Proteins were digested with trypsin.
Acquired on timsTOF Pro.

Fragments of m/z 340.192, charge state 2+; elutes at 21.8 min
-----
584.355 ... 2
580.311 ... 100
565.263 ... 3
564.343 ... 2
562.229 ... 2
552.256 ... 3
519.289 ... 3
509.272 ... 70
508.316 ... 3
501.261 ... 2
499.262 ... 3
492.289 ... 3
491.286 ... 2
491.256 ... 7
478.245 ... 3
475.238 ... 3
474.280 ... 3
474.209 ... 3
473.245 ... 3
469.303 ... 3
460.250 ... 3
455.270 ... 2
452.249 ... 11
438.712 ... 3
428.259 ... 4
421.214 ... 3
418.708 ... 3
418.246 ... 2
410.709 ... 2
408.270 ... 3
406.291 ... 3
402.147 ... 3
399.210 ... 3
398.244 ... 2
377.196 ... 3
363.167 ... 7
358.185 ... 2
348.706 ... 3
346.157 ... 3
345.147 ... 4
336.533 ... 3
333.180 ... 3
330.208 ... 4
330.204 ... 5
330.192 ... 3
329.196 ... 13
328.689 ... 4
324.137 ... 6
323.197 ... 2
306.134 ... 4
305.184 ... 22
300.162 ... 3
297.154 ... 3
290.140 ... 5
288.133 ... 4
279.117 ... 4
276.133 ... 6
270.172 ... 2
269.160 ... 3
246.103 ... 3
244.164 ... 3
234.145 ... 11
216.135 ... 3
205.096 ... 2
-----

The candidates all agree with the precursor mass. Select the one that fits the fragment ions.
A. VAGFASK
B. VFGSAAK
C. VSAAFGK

Candidate A. Matched ions (b and y): 5 for A, 1 for B and 1 for C.

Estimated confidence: 0.99
Ions assigned:
580.311  y6
509.272  y5
305.184  y3
234.145  y2
452.249  y4
363.167  internal GFAS
491.256  y5-H2O
276.133  internal AGF
216.135  y2-H2O
205.096  internal GF